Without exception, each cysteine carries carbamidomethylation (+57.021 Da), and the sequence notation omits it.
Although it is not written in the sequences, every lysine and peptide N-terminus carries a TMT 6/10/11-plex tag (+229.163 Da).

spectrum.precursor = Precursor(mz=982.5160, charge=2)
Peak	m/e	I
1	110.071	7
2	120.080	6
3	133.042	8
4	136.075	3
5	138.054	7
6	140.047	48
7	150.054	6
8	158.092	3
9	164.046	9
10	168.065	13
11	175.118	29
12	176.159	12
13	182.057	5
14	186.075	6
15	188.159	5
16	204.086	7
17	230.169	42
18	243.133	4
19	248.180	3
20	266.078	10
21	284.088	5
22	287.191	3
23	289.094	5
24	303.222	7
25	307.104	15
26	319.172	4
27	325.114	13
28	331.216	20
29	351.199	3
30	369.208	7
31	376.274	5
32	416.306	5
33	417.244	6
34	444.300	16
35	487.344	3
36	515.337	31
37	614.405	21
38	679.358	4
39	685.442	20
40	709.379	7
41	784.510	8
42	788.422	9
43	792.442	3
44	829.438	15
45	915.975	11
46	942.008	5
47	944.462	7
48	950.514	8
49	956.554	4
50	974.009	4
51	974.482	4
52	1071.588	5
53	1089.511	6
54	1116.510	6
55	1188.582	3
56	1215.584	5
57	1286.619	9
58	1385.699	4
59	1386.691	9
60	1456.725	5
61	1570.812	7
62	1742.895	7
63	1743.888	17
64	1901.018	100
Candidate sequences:
#1 TLAVAVGDDSM(ox)LELER (0.99)
Theoretical neutral mass: 1963.0135 Da; Bond coverage: 10 of 15; From protein: VWFA domain-containing protein (NEMVEDRAFT_v1g242423, A7S2L7); Location: 345-360; Precursor neutral mass: 1963.017 Da; Residues the ladder does not order: G7-D8, S10-E13, L14-E15
Ions assigned: y1-NH3 (158.092); y1 (175.118); whole tag (230.169); a1 (303.222); b1 (331.216); a2 (416.306); y3 (417.244); b2 (444.300); a3 (487.344); b3 (515.337); b4 (614.405); b5 (685.442); b6 (784.510); y7-CH4SO (829.438); y8-CH4SO (944.462); prec-CH4SO^2 (950.514); b8 (956.554); b9 (1071.588); y10-CH4SO (1116.510); y11-CH4SO (1215.584); y12-CH4SO (1286.619); y14-CH4SO (1456.725)

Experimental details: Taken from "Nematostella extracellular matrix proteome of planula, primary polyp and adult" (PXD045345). Sample source (organism): Nematostella vectensis. Conditions of this sample: material: decellularized mesoglea (extracellular matrix). enzyme=trypsin. The data come from Q Exactive.